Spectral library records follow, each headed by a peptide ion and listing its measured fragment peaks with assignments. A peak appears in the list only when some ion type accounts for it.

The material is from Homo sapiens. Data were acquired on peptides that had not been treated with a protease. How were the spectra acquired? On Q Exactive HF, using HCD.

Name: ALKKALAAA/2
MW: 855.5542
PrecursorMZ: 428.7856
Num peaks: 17
84.08 281 imm. K-NH3
86.10 527 imm. L/I
90.06 203 y1
143.08 198 y2-H2O
157.13 999 a2
161.09 510 y2
185.13 316 b2
336.72 81 y7++
348.74 168 b7++
384.26 147 b8++
393.27 205 y8++
441.32 84 b4
512.36 313 b5
544.35 111 y6
625.44 118 b6
672.44 146 y7
696.48 118 b7
Confidence in the match: very strong

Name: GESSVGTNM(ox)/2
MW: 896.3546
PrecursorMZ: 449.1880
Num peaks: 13
72.08 999 imm. V
74.06 325 imm. T
84.05 154 imm. E-H2O
87.06 84 imm. N
102.06 187 imm. E
159.08 606 a2
166.05 686 y1
187.07 605 b2
256.09 102 b3-H2O
263.07 144 y2-NH3
274.10 113 b3
280.10 302 y2
420.15 214 y4-H2O
Confidence in the match: very strong

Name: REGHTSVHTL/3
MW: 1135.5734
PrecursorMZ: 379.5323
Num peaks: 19
86.10 522 imm. L/I
110.07 999 imm. H
132.10 265 y1
215.14 42 y2-H2O
233.15 133 y2
239.11 50 int(HT)
240.62 132 b4++
268.14 51 b2-H2O
291.14 46 b5++
325.65 119 b6-H2O++
334.66 72 b6++
343.17 107 b3
352.20 84 y3-H2O
373.53 76 precursor-H2O+++
375.19 66 b7-H2O++
452.73 39 b8++
480.23 71 b4
739.39 97 a7
767.38 94 b7
Confidence in the match: very strong

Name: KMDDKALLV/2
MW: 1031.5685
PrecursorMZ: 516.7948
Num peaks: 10
72.08 317 imm. V
84.08 870 imm. K-NH3
86.10 999 imm. L/I
101.11 53 a1
118.09 160 y1
231.17 148 y2
401.71 50 b7++
490.20 45 b4
689.33 43 b6
802.41 91 b7
Confidence in the match: very strong

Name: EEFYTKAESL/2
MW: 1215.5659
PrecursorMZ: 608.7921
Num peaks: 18
84.05 267 imm. E-H2O
84.08 328 imm. K-NH3
86.10 680 imm. L/I
102.06 214 a1
120.08 999 imm. F
132.10 386 y1
136.08 633 imm. Y
219.13 314 y2
230.15 205 int(TK)
231.10 403 a2
241.08 258 b2-H2O
259.09 420 b2
388.15 113 b3-H2O
430.23 72 int(TKAE)
547.31 158 y5
648.36 300 y6
811.42 178 y7
958.49 66 y8
Confidence in the match: very strong